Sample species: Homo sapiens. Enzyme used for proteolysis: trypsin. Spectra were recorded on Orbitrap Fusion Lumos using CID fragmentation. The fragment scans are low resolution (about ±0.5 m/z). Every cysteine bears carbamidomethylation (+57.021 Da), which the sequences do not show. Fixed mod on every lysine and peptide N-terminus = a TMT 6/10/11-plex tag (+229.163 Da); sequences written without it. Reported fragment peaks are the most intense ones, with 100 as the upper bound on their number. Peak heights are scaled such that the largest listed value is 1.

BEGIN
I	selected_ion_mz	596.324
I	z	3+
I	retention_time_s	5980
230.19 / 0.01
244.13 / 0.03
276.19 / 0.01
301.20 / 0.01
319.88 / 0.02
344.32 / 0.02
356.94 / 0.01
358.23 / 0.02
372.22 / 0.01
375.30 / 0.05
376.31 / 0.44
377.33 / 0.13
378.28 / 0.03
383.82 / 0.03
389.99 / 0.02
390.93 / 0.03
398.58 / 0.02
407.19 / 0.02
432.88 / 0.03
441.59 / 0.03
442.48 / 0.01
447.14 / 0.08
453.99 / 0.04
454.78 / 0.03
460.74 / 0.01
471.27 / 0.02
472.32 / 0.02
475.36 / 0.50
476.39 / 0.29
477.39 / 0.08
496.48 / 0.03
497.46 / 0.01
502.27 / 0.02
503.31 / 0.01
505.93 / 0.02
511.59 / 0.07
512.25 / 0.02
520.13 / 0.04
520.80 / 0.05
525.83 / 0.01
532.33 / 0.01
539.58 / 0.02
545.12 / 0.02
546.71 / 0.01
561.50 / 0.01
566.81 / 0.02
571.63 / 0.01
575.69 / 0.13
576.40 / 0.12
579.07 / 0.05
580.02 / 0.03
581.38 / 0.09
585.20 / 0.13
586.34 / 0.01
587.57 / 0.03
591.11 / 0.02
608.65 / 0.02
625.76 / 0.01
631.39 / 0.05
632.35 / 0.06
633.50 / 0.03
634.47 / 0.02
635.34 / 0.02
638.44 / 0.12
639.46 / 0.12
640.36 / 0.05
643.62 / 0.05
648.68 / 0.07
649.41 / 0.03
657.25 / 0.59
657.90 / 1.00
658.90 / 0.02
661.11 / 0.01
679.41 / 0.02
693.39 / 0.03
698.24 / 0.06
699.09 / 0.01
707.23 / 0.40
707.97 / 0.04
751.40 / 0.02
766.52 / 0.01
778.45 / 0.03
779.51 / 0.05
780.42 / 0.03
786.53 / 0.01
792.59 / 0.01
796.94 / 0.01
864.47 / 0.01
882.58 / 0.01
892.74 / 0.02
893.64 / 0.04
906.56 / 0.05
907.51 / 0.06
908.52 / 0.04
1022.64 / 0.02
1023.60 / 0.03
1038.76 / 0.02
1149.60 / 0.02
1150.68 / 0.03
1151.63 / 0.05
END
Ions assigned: {"376.31": "y1", "475.36": "y2", "638.44": "y3", "579.07": "y7^2", "631.39": "b3", "778.45": "b4", "906.56": "b5", "575.69": "b7^2", "657.25": "b8^2", "377.33": "y1 isotope"}
Shortlist:
- QLCFQDQYVK (confidence 99%)
Matched intensity: 33%
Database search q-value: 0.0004
Protein match: Gem-associated protein 5 (GEMIN5, Q8TEQ6)
Residues: 971-980
Species: Homo sapiens
Observed mass: 1785.950 Da
Order not fixed by the main ion series: Q1-C3, D6-Q7